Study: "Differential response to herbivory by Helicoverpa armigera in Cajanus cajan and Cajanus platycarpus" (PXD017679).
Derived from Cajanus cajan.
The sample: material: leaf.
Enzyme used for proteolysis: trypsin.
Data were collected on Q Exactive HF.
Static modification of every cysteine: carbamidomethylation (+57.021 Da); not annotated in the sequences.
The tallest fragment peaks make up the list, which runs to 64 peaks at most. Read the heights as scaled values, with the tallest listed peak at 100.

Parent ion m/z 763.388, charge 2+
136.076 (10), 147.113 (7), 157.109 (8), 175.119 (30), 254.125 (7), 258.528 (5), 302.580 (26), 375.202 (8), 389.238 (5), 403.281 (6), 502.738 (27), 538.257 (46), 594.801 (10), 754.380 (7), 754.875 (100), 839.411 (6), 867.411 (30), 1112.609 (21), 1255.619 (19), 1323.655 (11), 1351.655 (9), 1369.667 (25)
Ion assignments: 175.119: y1 +R; 1255.619: y10; 1369.667: y11 +N; 867.411: b7; 502.738: b8²⁺ +H; 538.257: b9²⁺ +A; 594.801: b10²⁺ +L; 1351.655: b11 +Y; 157.109: y1-H2O; 254.125: b2-NH3; 839.411: a7; 1323.655: a11; 754.380: parent-H2O²⁺; 754.875: parent-NH3²⁺; 136.076: Imm-Y
Best candidate: RNYTNAFHALYR
Probability correct: 0.99
PTMs: none
Calculated monoisotopic mass: 1524.7586 Da
Share of listed intensity explained: 81%
Bonds covered: 7 of 11
Protein: Mitochondrial dicarboxylate/tricarboxylate transporter DTC (KK1_032728, A0A151RT71)
Protein positions: 148-159
Observed mass: 1524.761 Da